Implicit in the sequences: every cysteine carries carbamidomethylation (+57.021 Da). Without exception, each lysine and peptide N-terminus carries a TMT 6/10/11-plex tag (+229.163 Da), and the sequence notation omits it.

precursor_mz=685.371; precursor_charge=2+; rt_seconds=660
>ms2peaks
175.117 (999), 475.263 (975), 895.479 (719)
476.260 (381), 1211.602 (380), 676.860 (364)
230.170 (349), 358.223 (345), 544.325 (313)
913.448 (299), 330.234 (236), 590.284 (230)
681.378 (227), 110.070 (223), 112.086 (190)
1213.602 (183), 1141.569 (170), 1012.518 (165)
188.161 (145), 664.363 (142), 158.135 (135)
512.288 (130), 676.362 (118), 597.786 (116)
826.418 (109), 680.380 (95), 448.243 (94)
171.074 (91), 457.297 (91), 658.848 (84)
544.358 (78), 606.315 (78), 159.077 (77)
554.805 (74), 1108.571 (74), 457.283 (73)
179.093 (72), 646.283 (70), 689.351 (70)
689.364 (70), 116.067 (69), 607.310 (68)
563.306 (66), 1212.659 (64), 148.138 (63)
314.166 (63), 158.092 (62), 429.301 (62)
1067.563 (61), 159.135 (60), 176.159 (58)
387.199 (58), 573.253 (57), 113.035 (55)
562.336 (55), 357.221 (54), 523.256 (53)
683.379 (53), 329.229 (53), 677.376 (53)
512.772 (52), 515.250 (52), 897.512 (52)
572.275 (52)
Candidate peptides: {"QVSHVDATGAR": 0.99}
PTMs: only the fixed ones
Chemical formula: C54[13C]4H97N18[15N]O19
Calculated mass: 1368.7313 Da
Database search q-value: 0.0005
From protein: STAS domain-containing protein (HaLaN_25355, A0A6A0A514)
Stretches of unproven order: A7-T8, G9-A10
Annotation:
110.070  immonium H
112.086  immonium R-NH3
158.092  y1-NH3
159.077  int. TG
175.117  y1
230.170  tag ion
330.234  a1
358.223  b1
387.199  y4-NH3
429.301  a2
448.243  b6++
457.297  b2
475.263  y5
544.325  b3
572.275  y6-H2O
573.253  y6-NH3
590.284  y6
664.363  b4-NH3
676.362  prec-H2O++
676.860  prec-NH3++
681.378  b4
689.364  y7
826.418  y8
895.479  b6
913.448  y9
1012.518  y10
1067.563  b8

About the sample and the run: Sample conditions: organism: Haematococcus pluvialis; material: extracellular vesicles from culture medium; treatment: high light (350 µmol/m2/s) and sodium acetate (45 mM) stress; extract: exosome protein extraction kit, tryptic peptides; method: TMT labelling, HPLC fractionation, LC-MS/MS. Proteins were digested with trypsin.